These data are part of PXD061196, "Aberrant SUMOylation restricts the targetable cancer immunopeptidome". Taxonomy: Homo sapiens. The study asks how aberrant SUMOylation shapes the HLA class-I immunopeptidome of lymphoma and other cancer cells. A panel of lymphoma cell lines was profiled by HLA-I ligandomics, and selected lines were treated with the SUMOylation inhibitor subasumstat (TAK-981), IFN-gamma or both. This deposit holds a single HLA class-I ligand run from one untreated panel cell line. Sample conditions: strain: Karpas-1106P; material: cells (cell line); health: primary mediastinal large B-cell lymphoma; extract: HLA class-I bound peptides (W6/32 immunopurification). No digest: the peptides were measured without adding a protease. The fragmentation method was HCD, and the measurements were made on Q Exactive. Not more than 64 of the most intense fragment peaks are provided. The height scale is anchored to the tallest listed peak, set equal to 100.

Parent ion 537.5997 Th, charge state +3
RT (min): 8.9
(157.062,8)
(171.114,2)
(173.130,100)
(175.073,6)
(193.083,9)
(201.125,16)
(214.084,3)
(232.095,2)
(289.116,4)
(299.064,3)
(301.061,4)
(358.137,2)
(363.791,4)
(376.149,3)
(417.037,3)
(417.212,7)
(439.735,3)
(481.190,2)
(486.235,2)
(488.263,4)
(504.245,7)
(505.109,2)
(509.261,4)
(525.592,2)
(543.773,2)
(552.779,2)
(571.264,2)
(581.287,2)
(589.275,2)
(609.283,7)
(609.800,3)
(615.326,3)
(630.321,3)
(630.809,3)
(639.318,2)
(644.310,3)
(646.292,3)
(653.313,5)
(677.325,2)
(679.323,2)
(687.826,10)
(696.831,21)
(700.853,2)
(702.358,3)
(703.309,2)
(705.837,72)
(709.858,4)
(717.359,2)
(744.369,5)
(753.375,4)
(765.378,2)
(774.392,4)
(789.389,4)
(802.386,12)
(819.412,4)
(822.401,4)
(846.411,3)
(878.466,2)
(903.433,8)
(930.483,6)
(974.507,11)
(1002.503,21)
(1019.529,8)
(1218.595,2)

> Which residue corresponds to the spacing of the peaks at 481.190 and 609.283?
The interval measures 128.093 and matches lysine (K), residue mass 128.095.

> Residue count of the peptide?
The peptide is 19 residues long.

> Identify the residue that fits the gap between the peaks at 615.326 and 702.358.
With a residue mass of 87.032, serine (S) matches the gap of 87.032.

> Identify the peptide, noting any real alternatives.
- SIGGRGSSSGGVKSSGGSS | 0.99

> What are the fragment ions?
193.08 y_2, 481.19 y_6, 609.28 y_7, 765.38 y_9, 822.40 y_10, 677.33 y_16(2+), 705.84 y_17(2+), 201.13 b_2, 615.33 b_7, 702.36 b_8, 789.39 b_9, 846.41 b_10, 903.43 b_11, 1002.50 b_12, 709.86 b_17(2+), 753.38 b_18(2+), 175.07 y_2-18, 232.10 y_3-18, 289.12 y_4-18, 376.15 y_5-18, 696.83 y_17-18(2+), 700.85 b_17-18(2+), 744.37 b_18-18(2+), 173.13 a_2, 974.51 a_12, 171.11 int IG

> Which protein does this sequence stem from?
Keratin, type II cytoskeletal 1 (KRT1, P04264), residues 612 to 630.

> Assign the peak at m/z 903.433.
mz=903.433; ion=b_11; description=the first 11 residues (SIGGRGSSSGG), charge 1+